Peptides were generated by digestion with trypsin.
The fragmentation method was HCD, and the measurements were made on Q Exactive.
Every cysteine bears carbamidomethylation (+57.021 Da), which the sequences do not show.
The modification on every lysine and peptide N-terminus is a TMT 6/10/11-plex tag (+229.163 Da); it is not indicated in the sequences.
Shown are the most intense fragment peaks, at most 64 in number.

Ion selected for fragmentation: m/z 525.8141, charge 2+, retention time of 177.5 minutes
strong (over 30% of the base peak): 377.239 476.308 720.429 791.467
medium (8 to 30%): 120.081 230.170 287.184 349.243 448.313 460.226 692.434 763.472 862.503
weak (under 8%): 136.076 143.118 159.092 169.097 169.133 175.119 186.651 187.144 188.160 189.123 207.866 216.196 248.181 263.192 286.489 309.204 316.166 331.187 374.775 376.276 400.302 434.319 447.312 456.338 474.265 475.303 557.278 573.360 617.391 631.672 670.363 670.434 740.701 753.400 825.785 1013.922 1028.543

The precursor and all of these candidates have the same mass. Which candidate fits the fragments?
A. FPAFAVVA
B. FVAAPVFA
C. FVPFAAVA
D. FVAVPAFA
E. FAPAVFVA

C, that is, FVPFAAVA. Matched fragment ions of the b and y series: 3 for A, 2 for B, 7 for C, 2 for D and 3 for E.

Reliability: confident
Matched peaks:
imm. F	120.081
y2	189.123
tag ion	230.170
internal PFA	316.166
a1	349.243
b1	377.239
a2	448.313
b2	476.308
b3	573.360
a4	692.434
b4	720.429
a5	763.472
b5	791.467
b6	862.503